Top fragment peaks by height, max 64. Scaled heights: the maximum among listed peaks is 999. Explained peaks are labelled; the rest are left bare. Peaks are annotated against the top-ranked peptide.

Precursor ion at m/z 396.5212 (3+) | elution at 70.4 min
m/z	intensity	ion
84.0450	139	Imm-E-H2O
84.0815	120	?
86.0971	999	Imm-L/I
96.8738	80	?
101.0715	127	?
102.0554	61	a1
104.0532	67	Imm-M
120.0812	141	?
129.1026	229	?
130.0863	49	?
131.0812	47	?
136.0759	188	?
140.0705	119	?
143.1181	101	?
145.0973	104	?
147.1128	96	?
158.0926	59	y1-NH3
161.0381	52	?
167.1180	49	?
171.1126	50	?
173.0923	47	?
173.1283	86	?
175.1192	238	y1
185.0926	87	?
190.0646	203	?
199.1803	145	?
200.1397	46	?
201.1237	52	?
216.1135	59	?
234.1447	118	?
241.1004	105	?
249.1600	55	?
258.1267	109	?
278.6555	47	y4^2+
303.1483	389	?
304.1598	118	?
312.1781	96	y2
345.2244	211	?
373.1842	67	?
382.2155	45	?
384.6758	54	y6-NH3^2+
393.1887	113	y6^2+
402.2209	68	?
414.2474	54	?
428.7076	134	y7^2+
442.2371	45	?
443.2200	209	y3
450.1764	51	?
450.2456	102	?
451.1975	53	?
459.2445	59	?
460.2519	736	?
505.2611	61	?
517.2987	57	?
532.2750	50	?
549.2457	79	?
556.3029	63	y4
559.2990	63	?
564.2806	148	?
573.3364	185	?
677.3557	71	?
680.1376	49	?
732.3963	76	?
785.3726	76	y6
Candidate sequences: {"ETTANDLMHR": 0.99}
PTMs: none
Formula: C47H78N16O18S
Mass error: +1.4 ppm
Bond coverage: 6 of 9

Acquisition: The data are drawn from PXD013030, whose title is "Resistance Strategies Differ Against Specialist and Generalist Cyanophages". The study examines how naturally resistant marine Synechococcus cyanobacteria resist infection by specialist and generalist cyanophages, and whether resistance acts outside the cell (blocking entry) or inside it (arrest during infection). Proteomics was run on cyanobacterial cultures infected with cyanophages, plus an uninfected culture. Sample conditions: organism: Synechococcus; treatment: cyanophage infection. Proteins were proteolysed with trypsin. Recorded with HCD fragmentation (instrument: Q Exactive).